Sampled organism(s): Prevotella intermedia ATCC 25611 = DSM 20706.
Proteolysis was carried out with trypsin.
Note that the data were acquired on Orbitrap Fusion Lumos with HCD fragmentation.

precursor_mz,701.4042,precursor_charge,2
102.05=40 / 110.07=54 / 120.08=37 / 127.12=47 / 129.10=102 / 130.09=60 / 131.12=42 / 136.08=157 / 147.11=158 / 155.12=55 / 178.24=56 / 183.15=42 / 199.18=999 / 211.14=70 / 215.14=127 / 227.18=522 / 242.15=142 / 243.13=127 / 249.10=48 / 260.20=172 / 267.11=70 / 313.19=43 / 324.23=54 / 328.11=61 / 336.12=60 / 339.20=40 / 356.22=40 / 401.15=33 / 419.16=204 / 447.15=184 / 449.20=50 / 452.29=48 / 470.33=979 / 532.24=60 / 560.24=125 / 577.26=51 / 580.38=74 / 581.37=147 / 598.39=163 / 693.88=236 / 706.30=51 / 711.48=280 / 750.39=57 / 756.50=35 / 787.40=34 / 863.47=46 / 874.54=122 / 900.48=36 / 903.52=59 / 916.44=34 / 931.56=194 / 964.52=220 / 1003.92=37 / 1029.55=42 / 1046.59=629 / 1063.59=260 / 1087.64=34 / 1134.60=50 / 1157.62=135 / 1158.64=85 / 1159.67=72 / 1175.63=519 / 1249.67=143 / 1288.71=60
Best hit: LLEN[Deamidated]GYLQPIIK
Certainty: confident
Modified residues: deamidation on N4
Formula: C66H108N14O19
Error: +1.7 ppm
Bonds covered: 10 of 11
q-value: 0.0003
Observed mass: 1400.794 Da
Order taken from the database: P9-I10
What each peak is:
y1	147.11
y2	260.20
y4	470.33
y5	598.39
y6	711.48
y7	874.54
y8	931.56
y9	1046.59
y10	1175.63
y11	1288.71
b2	227.18
b3	356.22
y1-H2O	129.10
y1-NH3	130.09
y5-NH3	581.37
y10-H2O	1157.62
a2	199.18
internal-PI-CO	183.15
internal-PI	211.14
internal-LE-CO	215.14
internal-LQ	242.15
internal-LE	243.13
internal-PII	324.23
internal-N[Deamidated]GY	336.12
internal-LQP	339.20
internal-N[Deamidated]GYL	449.20
internal-LQPI	452.29
immonium E	102.05
immonium Y	136.08